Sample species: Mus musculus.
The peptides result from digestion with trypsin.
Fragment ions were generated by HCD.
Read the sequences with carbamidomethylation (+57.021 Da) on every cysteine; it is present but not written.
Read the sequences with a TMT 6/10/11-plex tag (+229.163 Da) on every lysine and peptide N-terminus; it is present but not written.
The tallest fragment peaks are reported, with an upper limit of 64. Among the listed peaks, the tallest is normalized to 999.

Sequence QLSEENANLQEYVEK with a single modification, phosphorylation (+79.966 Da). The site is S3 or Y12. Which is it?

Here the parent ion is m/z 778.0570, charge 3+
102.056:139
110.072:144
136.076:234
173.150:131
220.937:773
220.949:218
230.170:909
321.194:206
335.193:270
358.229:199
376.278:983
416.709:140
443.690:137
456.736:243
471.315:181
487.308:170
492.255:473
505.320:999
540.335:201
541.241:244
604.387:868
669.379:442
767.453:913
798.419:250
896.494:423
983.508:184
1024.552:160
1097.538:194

S3 is the site: QLS[Phospho]EENANLQEYVEK. With the modification on S3 there is a fit to y(4) at 767.453, y(5) at 896.494 and y(6) at 1024.552; with it on Y12 there is not.

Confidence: very high, 99%
Ion assignments:
mz,ion
102.056,E immonium
136.076,Y immonium
230.170,intact tag
358.229,b(1)
376.278,y(1)
471.315,b(2)
487.308,y(2)-H2O
505.320,y(2)
540.335,b(3)-H3PO4
604.387,y(3)
669.379,b(4)-H3PO4
767.453,y(4)
798.419,b(5)-H3PO4
896.494,y(5)
983.508,b(7)-H3PO4
1024.552,y(6)
1097.538,b(8)-H3PO4